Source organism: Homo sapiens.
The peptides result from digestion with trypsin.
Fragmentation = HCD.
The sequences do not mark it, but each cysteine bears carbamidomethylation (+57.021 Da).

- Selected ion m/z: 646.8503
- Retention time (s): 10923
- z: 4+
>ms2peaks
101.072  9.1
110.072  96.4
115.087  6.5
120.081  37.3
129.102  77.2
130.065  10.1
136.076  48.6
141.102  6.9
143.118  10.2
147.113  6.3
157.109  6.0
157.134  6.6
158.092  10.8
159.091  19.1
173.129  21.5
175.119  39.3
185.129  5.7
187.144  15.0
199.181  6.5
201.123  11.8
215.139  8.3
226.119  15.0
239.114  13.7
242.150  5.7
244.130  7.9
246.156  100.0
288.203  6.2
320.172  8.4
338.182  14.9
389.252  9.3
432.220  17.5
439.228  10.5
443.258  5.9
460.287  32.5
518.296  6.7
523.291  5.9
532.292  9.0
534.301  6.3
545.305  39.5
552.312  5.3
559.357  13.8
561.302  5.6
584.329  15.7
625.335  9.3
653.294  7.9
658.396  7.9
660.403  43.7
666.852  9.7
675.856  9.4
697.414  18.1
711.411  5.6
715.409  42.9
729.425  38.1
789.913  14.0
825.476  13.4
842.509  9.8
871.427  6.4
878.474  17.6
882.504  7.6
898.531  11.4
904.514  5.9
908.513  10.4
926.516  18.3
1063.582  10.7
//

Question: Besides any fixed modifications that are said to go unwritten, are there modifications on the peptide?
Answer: Nope.

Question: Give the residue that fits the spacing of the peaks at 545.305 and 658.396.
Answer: The spacing comes out at 113.091. That corresponds to leucine or isoleucine (L/I), residue mass 113.084.

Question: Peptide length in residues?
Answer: The peptide has 21 residues.

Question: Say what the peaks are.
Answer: 175.119 = y1+; 246.156 = y2+; 432.220 = y4+; 545.305 = y5+; 658.396 = y6+; 715.409 = y7+; 878.474 = y8+; 561.302 = y10++; 584.329 = b4+; 697.414 = b5+; 825.476 = b6+; 926.516 = b7+; 1063.582 = b8+; 532.292 = b8++; 625.335 = b9++; 675.856 = b10++; 789.913 = b12++; 157.109 = y1-H2O+; 158.092 = y1-NH3+; 908.513 = b7-H2O+; 523.291 = b8-H2O++; 666.852 = b10-H2O++; 898.531 = a7+; 157.134 = internal LA-CO; 185.129 = internal LA; 187.144 = internal TL-CO; 215.139 = internal TL; 239.114 = internal TH; 242.150 = internal LQ; 244.130 = internal DK; 101.072 = Q immonium; 110.072 = H immonium; 136.076 = Y immonium; 159.091 = W immonium

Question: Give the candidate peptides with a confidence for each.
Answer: RQWLLQTHWTLDKYGILADAR
Confidence: very strong
Runners-up: none in contention

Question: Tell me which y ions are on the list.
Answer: y1, y2, y4, y5, y6, y7, y8 and y10.

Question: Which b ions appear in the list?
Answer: b4, b5, b6, b7, b8, b9, b10 and b12.